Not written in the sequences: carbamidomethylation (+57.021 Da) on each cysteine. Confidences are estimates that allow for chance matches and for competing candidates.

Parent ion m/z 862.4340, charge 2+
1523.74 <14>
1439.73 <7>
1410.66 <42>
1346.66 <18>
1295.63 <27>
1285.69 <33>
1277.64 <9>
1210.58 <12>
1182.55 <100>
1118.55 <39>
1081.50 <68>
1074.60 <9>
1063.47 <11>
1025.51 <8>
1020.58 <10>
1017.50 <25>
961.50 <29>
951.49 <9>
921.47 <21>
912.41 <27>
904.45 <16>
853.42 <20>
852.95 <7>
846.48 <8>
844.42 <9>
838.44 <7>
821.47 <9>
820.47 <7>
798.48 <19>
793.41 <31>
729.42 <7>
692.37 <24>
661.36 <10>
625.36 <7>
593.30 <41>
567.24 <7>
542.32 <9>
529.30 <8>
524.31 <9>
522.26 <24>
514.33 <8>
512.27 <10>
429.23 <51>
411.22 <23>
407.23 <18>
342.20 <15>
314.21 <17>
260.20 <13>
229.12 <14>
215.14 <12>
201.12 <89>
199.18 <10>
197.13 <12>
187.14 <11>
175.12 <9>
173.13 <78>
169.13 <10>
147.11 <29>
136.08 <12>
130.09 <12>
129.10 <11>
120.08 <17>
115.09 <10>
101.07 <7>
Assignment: SLLDLTCQTVADM[+15.9949]IK
Match probability: 0.99
Competing matches: -
Mods: oxidation on M13 | Error: +0.1 ppm | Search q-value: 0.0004 | Precursor neutral mass: 1722.853 Da | Stretches of unproven order: S1-L2
Fragment ions: 101.07 is Imm-Q | 129.10 is y1-H2O | 130.09 is y1-NH3 | 147.11 is y1 | 173.13 is a2 | 187.14 is internal LT-CO | 197.13 is internal LT-H2O | 201.12 is b2 | 215.14 is internal LT | 229.12 is internal LD | 260.20 is y2 | 314.21 is b3 | 342.20 is internal LLD | 407.23 is y3 | 411.22 is b4-H2O | 429.23 is b4 | 514.33 is a5 | 522.26 is y4 | 524.31 is b5-H2O | 529.30 is y5-CH4SO | 542.32 is b5 | 593.30 is y5 | 625.36 is b6-H2O | 692.37 is y6 | 729.42 is y7-CH4SO | 793.41 is y7 | 853.42 is prec-H2O^2+ | 904.45 is y8-NH3 | 921.47 is y8 | 1017.50 is y9-CH4SO | 1081.50 is y9 | 1118.55 is y10-CH4SO | 1182.55 is y10 | 1295.63 is y11 | 1346.66 is y12-CH4SO | 1410.66 is y12 | 1523.74 is y13

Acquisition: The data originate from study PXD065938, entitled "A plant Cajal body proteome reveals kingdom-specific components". Sample species: Nicotiana benthamiana. Sample details: material: leaf nuclear fractions and isolated Cajal bodies; extract: fluorescence-activated sorted nuclei and particles, crosslink reversed; method: label-free, Orbitrap Exploris 480, top20 HCD; pooled peak list. Digestion of the proteins employed trypsin. Fragment m/z values are singly charged equivalents where a charge could be assigned, and as recorded otherwise.